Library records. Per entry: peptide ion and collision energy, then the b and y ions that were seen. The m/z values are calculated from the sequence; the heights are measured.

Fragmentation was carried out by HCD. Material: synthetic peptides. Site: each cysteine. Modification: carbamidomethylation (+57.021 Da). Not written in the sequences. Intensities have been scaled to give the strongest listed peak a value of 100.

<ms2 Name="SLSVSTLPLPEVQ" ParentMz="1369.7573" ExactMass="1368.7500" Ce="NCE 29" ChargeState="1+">
<mzs>472.240 682.377 246.145 795.461 387.224 688.388 575.304 585.324 785.440 288.155 898.524 375.187 474.256</mzs>
<intensities>100 77 9 9 4 4 3 3 3 2 2 1 1</intensities>
<assignment>"y(4)" "y(6)" "y(2)" "y(7)" "b(4)" "b(7)" "b(6)" "y(5)" "b(8)" "b(3)" "b(9)" "y(3)" "b(5)"</assignment>
</ms2>

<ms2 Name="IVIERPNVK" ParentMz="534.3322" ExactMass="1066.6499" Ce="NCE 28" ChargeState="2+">
<mzs>855.505 213.160 477.790 428.256 742.421 954.573 921.552 147.113 457.277 613.378 822.483 611.388</mzs>
<intensities>100 38 25 22 22 19 12 9 6 6 6 3</intensities>
<assignment>"y(7)" "b(2)" "y(8)²⁺" "y(7)²⁺" "y(6)" "y(8)" "b(8)" "y(1)" "y(4)" "y(5)" "b(7)" "b(5)"</assignment>
</ms2>

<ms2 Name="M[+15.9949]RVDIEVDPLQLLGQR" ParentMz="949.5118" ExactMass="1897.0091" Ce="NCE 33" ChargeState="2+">
<mzs>924.562 974.461 518.239 1380.785 175.119 1138.658 1039.589 1267.700 760.366 875.994 1594.880 304.144 360.199 631.323 859.434 1495.812 473.283 536.261 586.367 714.426 1312.657</mzs>
<intensities>100 32 11 10 8 5 4 4 3 3 3 2 2 2 2 2 1 1 1 1 1</intensities>
<assignment>"y(8)" "b(8)" "b(4)" "y(12)" "y(1)" "y(10)" "y(9)" "y(11)" "b(6)" "y(15)²⁺" "y(14)" "b(2)" "y(3)" "b(5)" "b(7)" "y(13)" "y(4)" "b(9)²⁺" "y(5)" "y(6)" "b(11)"</assignment>
</ms2>

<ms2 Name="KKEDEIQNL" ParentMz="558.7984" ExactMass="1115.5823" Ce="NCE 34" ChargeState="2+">
<mzs>246.145 743.393 871.452 132.102 630.309 501.267 436.230 257.197 493.251 372.200 374.203 494.751 985.495 386.240 988.495 315.658 487.287</mzs>
<intensities>100 81 67 49 45 35 24 22 21 19 19 17 14 12 10 5 2</intensities>
<assignment>"y(2)" "b(6)" "b(7)" "y(1)" "b(5)" "b(4)" "b(7)²⁺" "b(2)" "b(8)²⁺" "b(6)²⁺" "y(3)" "y(8)²⁺" "b(8)" "b(3)" "y(8)" "b(5)²⁺" "y(4)"</assignment>
</ms2>

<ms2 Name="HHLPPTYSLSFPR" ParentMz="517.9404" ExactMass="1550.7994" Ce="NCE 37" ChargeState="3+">
<mzs>506.272 388.209 706.388 275.125 619.356 869.452 243.135 272.172 175.119 419.240 683.362 485.262 310.182 970.499 291.661 1067.552</mzs>
<intensities>100 72 69 48 36 27 26 23 21 16 13 9 4 4 3 3</intensities>
<assignment>"y(4)" "b(3)" "y(6)" "b(2)" "y(5)" "y(7)" "b(4)²⁺" "y(2)" "y(1)" "y(3)" "b(6)" "b(4)" "y(5)²⁺" "y(8)" "b(5)²⁺" "y(9)"</assignment>
</ms2>

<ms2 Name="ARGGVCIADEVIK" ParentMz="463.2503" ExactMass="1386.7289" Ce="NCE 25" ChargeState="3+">
<mzs>674.372 601.287 787.456 603.335 441.257 301.147 714.372 488.308 357.689 260.197 474.247 147.113 337.690 359.265 394.232 947.487 342.188 393.208 515.243 1128.547 221.132 1029.478</mzs>
<intensities>100 67 37 36 35 31 13 10 7 6 6 5 5 3 3 3 2 2 2 2 1 1</intensities>
<assignment>"y(6)" "b(6)" "y(7)" "y(5)" "b(5)" "b(6)²⁺" "b(7)" "y(4)" "b(7)²⁺" "y(2)" "y(8)²⁺" "y(1)" "y(6)²⁺" "y(3)" "y(7)²⁺" "y(8)" "b(4)" "b(8)²⁺" "b(10)²⁺" "b(11)" "b(5)²⁺" "b(10)"</assignment>
</ms2>

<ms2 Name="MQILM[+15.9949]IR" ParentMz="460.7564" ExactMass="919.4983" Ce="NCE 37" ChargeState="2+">
<mzs>260.106 661.407 548.323 175.119 288.203 435.238 789.465 274.665 373.190</mzs>
<intensities>100 88 85 50 32 32 18 9 6</intensities>
<assignment>"b(2)" "y(5)" "y(4)" "y(1)" "y(2)" "y(3)" "y(6)" "y(4)²⁺" "b(3)"</assignment>
</ms2>